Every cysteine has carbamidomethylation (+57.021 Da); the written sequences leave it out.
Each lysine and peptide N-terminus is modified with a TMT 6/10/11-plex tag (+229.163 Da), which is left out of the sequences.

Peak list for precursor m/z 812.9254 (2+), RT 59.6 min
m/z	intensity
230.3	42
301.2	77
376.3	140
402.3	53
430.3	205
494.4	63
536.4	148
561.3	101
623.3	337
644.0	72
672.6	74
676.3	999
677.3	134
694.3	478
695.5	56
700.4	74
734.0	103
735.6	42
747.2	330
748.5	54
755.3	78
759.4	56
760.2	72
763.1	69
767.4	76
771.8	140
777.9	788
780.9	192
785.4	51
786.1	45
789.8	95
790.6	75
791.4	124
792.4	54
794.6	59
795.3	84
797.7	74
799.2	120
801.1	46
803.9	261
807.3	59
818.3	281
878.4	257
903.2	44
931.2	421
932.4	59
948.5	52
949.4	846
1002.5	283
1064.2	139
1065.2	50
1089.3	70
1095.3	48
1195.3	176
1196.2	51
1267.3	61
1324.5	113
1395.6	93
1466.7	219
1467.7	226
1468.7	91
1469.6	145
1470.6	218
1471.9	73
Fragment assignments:
376.3	y1 +K
536.4	y2 +C
623.3	y3 +S
694.3	y4 +A
807.3	y5 +I
878.4	y6 +A
949.4	y7 +A
1064.2	y8 +D
1195.3	y9 +M
1324.5	y10 +E
301.2	b1 +A
430.3	b2 +E
561.3	b3 +M
676.3	b4 +D
747.2	b5 +A
818.3	b6 +A
931.2	b7 +I
1002.5	b8 +A
1089.3	b9 +S
402.3	a2
803.9	p-H2O++
1065.2	y8 isotope
1196.2	y9 isotope
Ranked matches: {"AEMDAAIASCK": "99%"}
Modifications: only the fixed ones | Elemental formula: C62[13C]8H119N15[15N]2O22S2 | Calculated monoisotopic mass: 1623.8366 Da | Precursor error: -0.2 ppm | From protein: Methylmalonate-semialdehyde/malonate-semialdehyde dehydrogenase [acylating], mitochondrial (ALDH6A1, Q02252) | Protein positions: 77-87 | Organism: Homo sapiens | Precursor neutral mass: 1623.836 Da

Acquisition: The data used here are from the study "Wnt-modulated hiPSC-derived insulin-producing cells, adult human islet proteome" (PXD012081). Species sampled: Homo sapiens. Sample details: run type: fraction series; material: hiPSC-derived pancreatic endocrine cells and adult pancreatic islets (mixed in TMT pool); extract: basic pH reversed-phase peptide fraction. Peptides were generated by digestion with trypsin. Acquired on Orbitrap Fusion with CID. Fragments were measured at unit resolution, so match them within 0.5 m/z.